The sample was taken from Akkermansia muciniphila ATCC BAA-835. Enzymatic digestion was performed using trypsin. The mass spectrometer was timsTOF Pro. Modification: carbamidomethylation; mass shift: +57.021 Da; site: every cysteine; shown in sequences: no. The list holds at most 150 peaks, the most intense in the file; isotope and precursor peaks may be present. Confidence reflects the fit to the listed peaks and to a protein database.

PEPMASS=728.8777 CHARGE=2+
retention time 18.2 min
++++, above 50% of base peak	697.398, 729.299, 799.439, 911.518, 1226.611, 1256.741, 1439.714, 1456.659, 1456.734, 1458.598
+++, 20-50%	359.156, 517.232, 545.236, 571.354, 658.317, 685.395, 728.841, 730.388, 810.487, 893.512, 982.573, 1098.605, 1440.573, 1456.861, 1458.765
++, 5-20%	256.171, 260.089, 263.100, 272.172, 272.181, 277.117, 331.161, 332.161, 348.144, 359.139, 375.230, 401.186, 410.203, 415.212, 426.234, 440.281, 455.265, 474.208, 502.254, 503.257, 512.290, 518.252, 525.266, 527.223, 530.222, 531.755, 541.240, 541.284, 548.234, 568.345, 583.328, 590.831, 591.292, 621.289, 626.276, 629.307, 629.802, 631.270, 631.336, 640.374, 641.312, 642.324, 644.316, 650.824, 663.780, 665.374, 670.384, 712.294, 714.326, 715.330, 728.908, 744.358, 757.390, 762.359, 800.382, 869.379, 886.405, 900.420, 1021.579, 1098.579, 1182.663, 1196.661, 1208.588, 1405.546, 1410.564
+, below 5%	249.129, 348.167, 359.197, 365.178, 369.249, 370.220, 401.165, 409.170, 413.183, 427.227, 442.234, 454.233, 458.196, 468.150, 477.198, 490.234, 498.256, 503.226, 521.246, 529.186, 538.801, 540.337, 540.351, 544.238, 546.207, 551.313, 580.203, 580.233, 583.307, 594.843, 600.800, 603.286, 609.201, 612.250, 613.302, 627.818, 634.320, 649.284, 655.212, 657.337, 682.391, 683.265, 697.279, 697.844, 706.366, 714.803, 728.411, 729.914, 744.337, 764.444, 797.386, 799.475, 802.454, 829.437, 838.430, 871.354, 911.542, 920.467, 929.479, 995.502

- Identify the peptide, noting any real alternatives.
  GSDVWLNNPVVTR
Match confidence: 99%

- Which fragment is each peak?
  y3: 375.23
y5: 571.35
y6: 685.40
y7: 799.44
y9: 1098.61
b3: 260.09
b4: 359.16
b5: 545.24
b6: 658.32
b8: 886.41
y9-NH3 2+: 541.28
y10-NH3 2+: 590.83
b5-H2O: 527.22
b8-NH3: 869.38
a4: 331.16

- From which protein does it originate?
  Alpha-glucan phosphorylase (Amuc_0235, B2UMC9), residues 434 to 446.

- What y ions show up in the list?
  y3, y5, y6, y7 and y9.

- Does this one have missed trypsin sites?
  None were missed.